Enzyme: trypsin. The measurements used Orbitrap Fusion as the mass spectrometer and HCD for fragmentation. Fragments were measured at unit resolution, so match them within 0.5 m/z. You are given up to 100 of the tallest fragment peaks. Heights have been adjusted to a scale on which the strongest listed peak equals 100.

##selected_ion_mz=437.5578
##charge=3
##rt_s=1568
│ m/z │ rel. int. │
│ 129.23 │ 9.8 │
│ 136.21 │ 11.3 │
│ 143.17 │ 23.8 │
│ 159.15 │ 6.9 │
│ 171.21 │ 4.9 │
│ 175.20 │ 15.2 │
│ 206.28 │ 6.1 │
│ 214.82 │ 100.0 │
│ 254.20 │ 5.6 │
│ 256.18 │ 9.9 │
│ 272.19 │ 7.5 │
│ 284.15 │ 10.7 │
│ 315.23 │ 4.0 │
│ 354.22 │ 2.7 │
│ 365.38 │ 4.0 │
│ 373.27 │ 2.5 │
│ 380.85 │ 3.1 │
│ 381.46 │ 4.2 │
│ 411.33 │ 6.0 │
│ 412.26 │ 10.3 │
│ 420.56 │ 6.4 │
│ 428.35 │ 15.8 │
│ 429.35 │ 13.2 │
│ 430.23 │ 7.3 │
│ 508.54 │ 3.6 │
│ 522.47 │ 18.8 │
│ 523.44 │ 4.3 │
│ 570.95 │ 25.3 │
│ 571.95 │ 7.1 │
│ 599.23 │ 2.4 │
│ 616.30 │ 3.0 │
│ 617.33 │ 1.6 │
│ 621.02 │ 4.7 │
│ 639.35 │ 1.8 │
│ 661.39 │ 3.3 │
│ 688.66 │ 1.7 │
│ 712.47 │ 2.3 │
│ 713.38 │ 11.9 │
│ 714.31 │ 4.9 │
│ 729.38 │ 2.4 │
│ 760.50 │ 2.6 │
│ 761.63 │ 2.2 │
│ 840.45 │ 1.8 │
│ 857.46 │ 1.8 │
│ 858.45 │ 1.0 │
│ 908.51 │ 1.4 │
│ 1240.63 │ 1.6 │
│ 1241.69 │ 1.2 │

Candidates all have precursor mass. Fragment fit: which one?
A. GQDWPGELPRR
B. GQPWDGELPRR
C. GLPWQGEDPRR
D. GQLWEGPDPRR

Option C. Counting the matched b and y ions gives 4 for A, 3 for B, 12 for C and 4 for D.

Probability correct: 99%
Peak labels:
143.17 a(2)+
159.15 imm W
171.21 b(2)+
175.20 y(1)+
214.82 y(3)++
272.19 y(4)++
365.38 y(6)++
411.33 y(3)-NH3+
428.35 y(3)+
522.47 y(8)++
570.95 y(9)++
639.35 b(6)+
712.47 y(6)-NH3+
729.38 y(6)+
857.46 y(7)+
858.45 y(7)+ M+1